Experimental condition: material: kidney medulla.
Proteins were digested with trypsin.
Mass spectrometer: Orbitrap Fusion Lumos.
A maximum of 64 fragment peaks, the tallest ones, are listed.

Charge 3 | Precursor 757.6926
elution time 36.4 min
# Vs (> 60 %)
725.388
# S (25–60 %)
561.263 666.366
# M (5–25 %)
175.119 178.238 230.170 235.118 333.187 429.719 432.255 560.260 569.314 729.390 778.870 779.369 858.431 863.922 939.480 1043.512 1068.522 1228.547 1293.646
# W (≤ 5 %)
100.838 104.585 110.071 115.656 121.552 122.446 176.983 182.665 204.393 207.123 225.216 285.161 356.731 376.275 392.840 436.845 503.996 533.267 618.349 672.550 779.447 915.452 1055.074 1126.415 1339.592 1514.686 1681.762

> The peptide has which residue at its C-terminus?
Arginine, symbol R.

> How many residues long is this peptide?
Residues: 18.

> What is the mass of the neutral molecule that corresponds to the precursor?
The neutral mass is 2270.056 Da, from (m/z − 1.00728) × 3.

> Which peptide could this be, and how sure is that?
(+229.16)-GC(+57.02)NPVTGQC(+57.02)EC(+57.02)LPHVTGR
Match probability: 99%

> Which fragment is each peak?
561.26 -> b3; 666.37 -> y6; 1228.55 -> y10; 230.17 -> cleaved tag; 858.43 -> b6; 432.26 -> y4; 939.48 -> y8; 1068.52 -> y9; 569.31 -> y5; 175.12 -> y1; 1043.51 -> b8; 235.12 -> int. PH; 333.19 -> y3; 110.07 -> imm. H; 915.45 -> b7; 779.45 -> y7; 285.16 -> y5++; 1514.69 -> y13; 533.27 -> a3; 207.12 -> int. PH-CO; 1339.59 -> y11-NH3

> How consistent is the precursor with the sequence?
A theoretical m/z of 757.6925 puts the error at +0.1 ppm.

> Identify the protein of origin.
Laminin subunit gamma 1 (LAMC1, A0ABI7WDT1), residues 863 to 880.

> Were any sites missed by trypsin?
There are none.